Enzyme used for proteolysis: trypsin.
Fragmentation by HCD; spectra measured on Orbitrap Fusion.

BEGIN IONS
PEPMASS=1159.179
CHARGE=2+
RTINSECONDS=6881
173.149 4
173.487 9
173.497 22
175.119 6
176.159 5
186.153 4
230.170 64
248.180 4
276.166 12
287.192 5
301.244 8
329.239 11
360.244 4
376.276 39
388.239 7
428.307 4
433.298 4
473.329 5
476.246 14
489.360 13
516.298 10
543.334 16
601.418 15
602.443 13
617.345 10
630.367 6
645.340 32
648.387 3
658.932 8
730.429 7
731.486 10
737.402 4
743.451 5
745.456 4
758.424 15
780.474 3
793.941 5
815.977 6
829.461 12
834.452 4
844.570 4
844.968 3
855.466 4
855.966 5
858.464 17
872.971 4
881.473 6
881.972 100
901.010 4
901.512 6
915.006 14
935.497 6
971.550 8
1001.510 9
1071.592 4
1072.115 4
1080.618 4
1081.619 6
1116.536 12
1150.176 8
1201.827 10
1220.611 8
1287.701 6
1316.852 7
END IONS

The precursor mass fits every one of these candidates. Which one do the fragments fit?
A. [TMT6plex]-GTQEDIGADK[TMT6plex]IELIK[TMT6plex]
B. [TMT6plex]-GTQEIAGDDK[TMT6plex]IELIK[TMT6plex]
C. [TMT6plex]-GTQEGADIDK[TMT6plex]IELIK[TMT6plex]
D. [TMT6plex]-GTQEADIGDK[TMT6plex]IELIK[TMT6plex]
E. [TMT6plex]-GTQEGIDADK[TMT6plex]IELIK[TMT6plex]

Answer: B
Matching the b and y ions to the spectrum gives 19 for A, 22 for B, 19 for C, 19 for D and 19 for E.

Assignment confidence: confident, 99%
Ion assignments: 230.170 is intact tag, 287.192 is b1, 360.244 is a2, 376.276 is y1, 388.239 is b2, 489.360 is y2, 516.298 is b3, 602.443 is y3, 617.345 is a4, 645.340 is b4, 658.932 is y7++, 730.429 is a5, 731.486 is y4, 737.402 is b10++, 758.424 is b5, 780.474 is y10++, 793.941 is b11++, 829.461 is b6, 844.570 is y5, 858.464 is b12++, 915.006 is b13++, 971.550 is b14++, 1001.510 is b8, 1116.536 is b9, 1150.176 is parent-H2O++, 1201.827 is y6, 1316.852 is y7